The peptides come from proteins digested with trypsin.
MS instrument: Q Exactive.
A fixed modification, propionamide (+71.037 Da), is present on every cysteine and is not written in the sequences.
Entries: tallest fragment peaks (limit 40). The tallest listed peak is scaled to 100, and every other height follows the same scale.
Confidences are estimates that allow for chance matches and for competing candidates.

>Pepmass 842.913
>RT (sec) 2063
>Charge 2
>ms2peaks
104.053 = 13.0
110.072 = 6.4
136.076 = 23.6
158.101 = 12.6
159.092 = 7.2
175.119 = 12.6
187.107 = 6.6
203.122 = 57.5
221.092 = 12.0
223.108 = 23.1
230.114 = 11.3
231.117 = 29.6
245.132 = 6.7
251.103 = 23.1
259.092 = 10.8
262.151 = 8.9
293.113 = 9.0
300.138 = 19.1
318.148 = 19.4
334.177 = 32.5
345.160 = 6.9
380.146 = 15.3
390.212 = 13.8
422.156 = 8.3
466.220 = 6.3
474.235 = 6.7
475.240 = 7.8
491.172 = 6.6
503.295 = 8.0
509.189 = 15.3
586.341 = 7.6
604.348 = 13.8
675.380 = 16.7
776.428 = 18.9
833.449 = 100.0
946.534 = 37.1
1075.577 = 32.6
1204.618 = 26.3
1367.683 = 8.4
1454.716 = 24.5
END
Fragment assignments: y1 +R (175.119); y2 +S (262.151); y3 +Q (390.212); y4 +I (503.295); y5 +T (604.348); y6 +A (675.380); y7 +T (776.428); y8 +G (833.449); y9 +I (946.534); y10 +E (1075.577); y11 +E (1204.618); y12 +Y (1367.683); y13 +S (1454.716); b2 +MV (231.117); b3 +S (318.148); b3-H2O (300.138); a2 (203.122); VS internal (187.107); SY-CO internal (223.108); GTA internal (230.114); SY internal (251.103); EE internal (259.092); YE internal (293.113); SYE internal (380.146); YEE internal (422.156); SYEE internal (509.189); M immonium (104.053); Y immonium (136.076)
Top hit: MVSYEEIGTATIQSR (confidence 99%)
Calculated mass: 1683.8138 Da
Bond coverage: 13 of 14
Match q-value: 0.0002
Precursor neutral mass: 1683.811 Da
Residues the ladder does not order: M1-V2